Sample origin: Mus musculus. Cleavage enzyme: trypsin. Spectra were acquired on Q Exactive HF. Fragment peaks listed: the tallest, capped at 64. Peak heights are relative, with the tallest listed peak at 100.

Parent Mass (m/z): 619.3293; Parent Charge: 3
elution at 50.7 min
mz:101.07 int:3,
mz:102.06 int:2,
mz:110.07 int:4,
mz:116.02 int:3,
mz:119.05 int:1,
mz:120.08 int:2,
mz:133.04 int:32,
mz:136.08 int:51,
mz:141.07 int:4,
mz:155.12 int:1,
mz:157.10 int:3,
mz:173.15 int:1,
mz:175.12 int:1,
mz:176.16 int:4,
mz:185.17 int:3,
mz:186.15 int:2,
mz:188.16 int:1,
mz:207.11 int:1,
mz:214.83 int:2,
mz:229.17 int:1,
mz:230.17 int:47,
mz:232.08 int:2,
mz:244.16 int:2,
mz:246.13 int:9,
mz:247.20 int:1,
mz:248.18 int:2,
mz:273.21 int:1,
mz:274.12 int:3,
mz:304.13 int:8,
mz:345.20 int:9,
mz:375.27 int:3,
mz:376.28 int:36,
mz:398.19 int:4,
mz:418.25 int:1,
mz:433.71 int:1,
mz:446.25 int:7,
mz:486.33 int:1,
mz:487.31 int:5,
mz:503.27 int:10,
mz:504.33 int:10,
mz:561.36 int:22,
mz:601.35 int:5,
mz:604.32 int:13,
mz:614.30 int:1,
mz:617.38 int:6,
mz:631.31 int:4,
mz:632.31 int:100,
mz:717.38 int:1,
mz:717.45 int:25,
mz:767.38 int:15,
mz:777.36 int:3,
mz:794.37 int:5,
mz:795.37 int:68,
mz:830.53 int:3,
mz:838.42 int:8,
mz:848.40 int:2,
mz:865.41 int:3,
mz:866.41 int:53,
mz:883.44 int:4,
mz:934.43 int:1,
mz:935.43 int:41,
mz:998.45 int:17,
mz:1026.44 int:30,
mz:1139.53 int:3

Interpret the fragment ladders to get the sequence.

At charge 3+, a precursor m/z of 619.3293 gives a neutral mass of 1854.966 Da.

y series, read from the C-terminus, starting from water plus a proton (19.018):
y1 376.28: +357.26 = K(+229.16)
y2 504.33: +128.05 = Q
y3 561.36: +57.03 = G
y(n) 717.45: +156.09 = a gap, perhaps R, or G + V
y(n) 830.53: +113.08 = L/I
What remains between the final y ion and the whole peptide (MH+)? 1025.44 = residues left unassigned

The b ladder begins at 1.007 (a proton) and is read from the N-terminus:
b1 345.20: +344.19 = D with the terminal +229.16
b2 446.25: +101.05 = T
b3 503.27: +57.02 = G
b4 632.31: +129.04 = E
b5 795.37: +163.06 = Y
b6 866.41: +71.04 = A
b7 1026.44: +160.03 = C(+57.02)
b8 1139.53: +113.09 = L/I

The steps fix (tmt)-DTGEYAC(cam)L[156.09 Da]GQK(tmt), where a mass stands for residues that they leave open. I and L are not distinguished.

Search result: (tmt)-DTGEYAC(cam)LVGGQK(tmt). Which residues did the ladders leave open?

156.09: VG, 156.090 by calculation
The peptide's calculated mass is 1854.955 Da.

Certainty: almost certain, 99%
Peak assignments: 101.07 Q immonium, 102.06 E immonium, 133.04 C(cam) immonium, 136.08 Y immonium, 157.10 internal VG, 230.17 cleaved tag, 232.08 internal AC(cam), 244.16 y2-NH3++, 246.13 internal C(cam)L-CO, 274.12 internal C(cam)L, 345.20 b1, 376.28 y1, 418.25 a2, 446.25 b2, 486.33 y2-H2O, 487.31 y2-NH3, 503.27 b3, 504.33 y2, 561.36 y3, 601.35 y4-NH3, 604.32 y9-NH3++, 614.30 b4-H2O, 632.31 b4, 717.45 y5, 767.38 a5, 777.36 b5-H2O, 795.37 b5, 830.53 y6, 838.42 a6, 848.40 b6-H2O, 866.41 b6, 998.45 a7, 1026.44 b7, 1139.53 b8